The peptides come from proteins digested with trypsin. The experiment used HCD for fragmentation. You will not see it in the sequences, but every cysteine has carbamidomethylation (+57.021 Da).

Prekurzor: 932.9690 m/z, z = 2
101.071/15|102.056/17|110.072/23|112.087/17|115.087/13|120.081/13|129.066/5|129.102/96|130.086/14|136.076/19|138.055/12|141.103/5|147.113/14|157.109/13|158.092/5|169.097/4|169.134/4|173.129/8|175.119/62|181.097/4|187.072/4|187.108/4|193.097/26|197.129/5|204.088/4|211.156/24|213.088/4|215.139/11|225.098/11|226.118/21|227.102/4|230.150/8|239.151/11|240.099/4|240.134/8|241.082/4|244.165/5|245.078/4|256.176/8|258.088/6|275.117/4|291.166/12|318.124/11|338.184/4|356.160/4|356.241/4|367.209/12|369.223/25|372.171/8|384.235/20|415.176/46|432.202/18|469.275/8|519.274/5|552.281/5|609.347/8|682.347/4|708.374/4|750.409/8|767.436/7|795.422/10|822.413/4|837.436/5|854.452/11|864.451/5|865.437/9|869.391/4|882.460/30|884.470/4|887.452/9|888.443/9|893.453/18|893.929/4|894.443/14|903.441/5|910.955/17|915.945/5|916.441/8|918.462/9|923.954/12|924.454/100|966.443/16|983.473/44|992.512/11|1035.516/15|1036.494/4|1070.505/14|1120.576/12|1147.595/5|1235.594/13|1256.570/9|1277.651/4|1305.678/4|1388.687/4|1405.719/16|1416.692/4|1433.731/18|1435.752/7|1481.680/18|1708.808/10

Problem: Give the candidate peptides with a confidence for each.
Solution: RVQPQWSPPAGTQPCR
Est. probability: 99%

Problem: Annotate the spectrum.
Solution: 924.454 (prec-NH3(2+)), 175.119 (y1), 415.176 (y3-NH3), 983.473 (y9), 882.460 (b7), 226.118 (int QP), 384.235 (b3), 1481.680 (y13), 1433.731 (b13), 432.202 (y3), 112.087 (imm R-NH3), 966.443 (y9-NH3), 101.071 (imm Q), 1070.505 (y10), 157.109 (y1-H2O), 923.954 (prec-H2O(2+)), 367.209 (b3-NH3), 318.124 (y2-NH3), 239.151 (b2-NH3), 1708.808 (y15), 795.422 (b6), 865.437 (b7-NH3), 1256.570 (y11), 256.176 (b2), 609.347 (b5), 258.088 (int PC), 552.281 (int PPAGTQ), 141.103 (int PA-CO), 1147.595 (b10), 129.066 (int AG), 864.451 (b7-H2O), 158.092 (y1-NH3), 869.391 (y8-NH3), 708.374 (b13-H2O(2+)), 1305.678 (b12), 1416.692 (b13-NH3), 169.097 (int PA), 356.241 (a3)

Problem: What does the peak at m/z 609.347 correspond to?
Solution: It is b5 at m/z 609.347: the first 5 residues (RVQPQ), charge 1+.